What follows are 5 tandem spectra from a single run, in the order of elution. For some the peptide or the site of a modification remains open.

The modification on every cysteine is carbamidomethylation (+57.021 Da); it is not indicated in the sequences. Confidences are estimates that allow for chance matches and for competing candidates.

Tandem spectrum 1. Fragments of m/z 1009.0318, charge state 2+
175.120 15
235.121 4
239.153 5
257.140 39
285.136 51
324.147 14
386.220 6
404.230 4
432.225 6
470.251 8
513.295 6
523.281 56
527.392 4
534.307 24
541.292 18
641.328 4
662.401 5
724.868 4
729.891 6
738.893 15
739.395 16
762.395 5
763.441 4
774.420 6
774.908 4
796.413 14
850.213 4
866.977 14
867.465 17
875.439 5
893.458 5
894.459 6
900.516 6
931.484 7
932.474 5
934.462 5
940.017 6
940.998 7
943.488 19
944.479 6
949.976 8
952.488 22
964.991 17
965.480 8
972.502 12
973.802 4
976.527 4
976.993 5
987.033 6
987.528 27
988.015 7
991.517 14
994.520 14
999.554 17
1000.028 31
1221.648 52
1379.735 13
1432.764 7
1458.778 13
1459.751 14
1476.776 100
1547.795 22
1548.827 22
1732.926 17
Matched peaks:
ion	m/z
y1 +R	175.120
y4 +PYV	534.307
y5 +K	662.401
y6 +T	763.441
y7 +H	900.516
y8 +S	987.528
y10 +PH	1221.648
y12 +GT	1379.735
y13 +P	1476.776
y13^2	738.893
y14 +A	1547.795
y14^2	774.420
y16 +GK	1732.926
y16^2	866.977
b2 +HF	285.136
b4 +GK	470.251
b5 +A	541.292
b8 +PGT	796.413
b9 +P	893.458
y13-18	1458.778
y13-17	1459.751
y13-18^2	729.891
y17-18^2	931.484
b3-18	324.147
b5-18	523.281
b9-18	875.439
a2	257.140
a5	513.295
prec-18^2	1000.028
int PH	235.121
int FGKA	404.230
y13^2 13C	739.395
Top candidate: HFGKAPGTPHSHTKPYVR (99%)
Chemical formula: C92H137N29O23; Cleavages seen: 12 of 17

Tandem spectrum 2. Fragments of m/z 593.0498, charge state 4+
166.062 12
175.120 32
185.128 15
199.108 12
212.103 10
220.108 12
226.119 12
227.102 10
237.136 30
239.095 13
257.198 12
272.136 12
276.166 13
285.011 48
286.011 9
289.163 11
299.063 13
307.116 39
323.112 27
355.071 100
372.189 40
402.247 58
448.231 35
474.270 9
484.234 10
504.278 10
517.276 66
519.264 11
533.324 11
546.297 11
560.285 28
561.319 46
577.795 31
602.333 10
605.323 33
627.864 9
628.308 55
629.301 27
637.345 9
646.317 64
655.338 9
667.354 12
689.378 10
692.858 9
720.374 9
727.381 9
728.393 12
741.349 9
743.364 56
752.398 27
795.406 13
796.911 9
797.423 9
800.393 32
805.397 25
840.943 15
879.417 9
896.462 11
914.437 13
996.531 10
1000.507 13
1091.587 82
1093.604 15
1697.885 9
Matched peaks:
ion	m/z
y1 +R	175.120
y2 +N	289.163
y3 +L	402.247
y4 +D	517.276
y5 +E	646.317
y6 +P	743.364
y6^2	372.189
y7 +G	800.393
y8 +N	914.437
b2 +KK	257.198
b11^2	692.858
y2-17	272.136
y5-18	628.308
y9-18^2	484.234
b14-17^2	805.397
Top candidate: KKFQGIKHECQANGPEDLNR (99%)
Chemical formula: C100H161N33O32S; Cleavages seen: 10 of 19

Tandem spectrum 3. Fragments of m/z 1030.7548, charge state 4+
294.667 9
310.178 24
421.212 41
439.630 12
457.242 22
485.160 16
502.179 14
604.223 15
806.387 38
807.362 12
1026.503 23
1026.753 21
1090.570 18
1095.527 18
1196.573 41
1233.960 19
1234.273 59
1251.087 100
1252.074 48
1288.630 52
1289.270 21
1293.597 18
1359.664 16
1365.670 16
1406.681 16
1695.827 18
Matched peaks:
ion	m/z
y2 +YK	310.178
y3 +F	457.242
y6 +YGE	806.387
y10	1293.597
y11 +I	1406.681
y20^2	1251.087
y22^2 +TK	1365.670
y30^3	1233.960
b3 +EKY	421.212
prec-17^4	1026.503
int DQEE	502.179
prec-17^4 13C	1026.753
Top candidate: EKYIDQEELNKTKPIWTRNPDDITQEEYGEFYK (60%)

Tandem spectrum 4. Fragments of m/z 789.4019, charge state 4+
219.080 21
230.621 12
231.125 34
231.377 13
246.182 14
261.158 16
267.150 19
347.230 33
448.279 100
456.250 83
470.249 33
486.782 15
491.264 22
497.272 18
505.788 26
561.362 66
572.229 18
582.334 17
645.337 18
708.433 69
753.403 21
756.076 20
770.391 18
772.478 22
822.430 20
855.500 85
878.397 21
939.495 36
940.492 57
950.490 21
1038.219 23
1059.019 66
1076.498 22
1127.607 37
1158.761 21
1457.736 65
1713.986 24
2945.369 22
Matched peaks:
ion	m/z
y2 +VK	246.182
y3 +T	347.230
y4 +T	448.279
y5 +I	561.362
y6 +F	708.433
y7 +F	855.500
y10 +GSQ	1127.607
y13 +DTN	1457.736
y20^2	1059.019
b7	753.403
b8 +W	939.495
b8^2	470.249
int SM	219.080
Top candidate: LKHYGPGWVSMANAGKDTNGSQFFITTVK (90%)
Chemical formula: C143H216N38O41S; Cleavages seen: 11 of 28

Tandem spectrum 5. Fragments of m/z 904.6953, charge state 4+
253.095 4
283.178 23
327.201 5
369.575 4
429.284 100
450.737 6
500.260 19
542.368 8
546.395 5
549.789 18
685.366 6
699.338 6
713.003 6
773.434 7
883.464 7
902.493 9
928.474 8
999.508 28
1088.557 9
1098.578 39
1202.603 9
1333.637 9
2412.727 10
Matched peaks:
ion	m/z
y4	429.284
y5 +I	542.368
y7 +CA	773.434
y9 +WE	1088.557
y10 +N	1202.603
y11 +M	1333.637
b8	928.474
b9 +A	999.508
b9^2	500.260
b10 +V	1098.578
b10^2	549.789
int DH	253.095
int PGK	283.178
int PTK	327.201
Top candidate: KDHPFGFVAVPTKNPDGTM[Oxidation]NLMNWECAIPGKK (80%) / KDHPFGFVAVPTKNPDGTMNLM[Oxidation]NWECAIPGKK (10%)
The site of the modification is ambiguous.

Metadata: The sample analysed here came from Homo sapiens. Cleavage enzyme: trypsin. The fragments were produced by HCD.